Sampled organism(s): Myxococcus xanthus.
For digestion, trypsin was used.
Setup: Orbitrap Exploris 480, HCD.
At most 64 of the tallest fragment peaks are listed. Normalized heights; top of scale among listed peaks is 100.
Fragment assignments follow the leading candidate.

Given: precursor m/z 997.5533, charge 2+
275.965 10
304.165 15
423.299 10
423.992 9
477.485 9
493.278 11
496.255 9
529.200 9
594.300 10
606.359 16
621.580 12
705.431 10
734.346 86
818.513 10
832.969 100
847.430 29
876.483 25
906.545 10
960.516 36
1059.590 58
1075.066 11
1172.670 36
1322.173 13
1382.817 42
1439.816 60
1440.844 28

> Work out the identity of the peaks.
304.165,y2
734.346,y6
847.430,y7
960.516,y8
1059.590,y9
1172.670,y10
1382.817,y12
1439.816,y13
832.969,y15^2
876.483,y16^2
423.299,internal PIIV
493.278,internal PQGPI
606.359,internal PQGPII

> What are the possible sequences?
ELSPQGPIIVLLPFADER
How sure: 0.99

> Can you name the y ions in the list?
y2, y6, y7, y8, y9, y10, y12, y13, y15 and y16.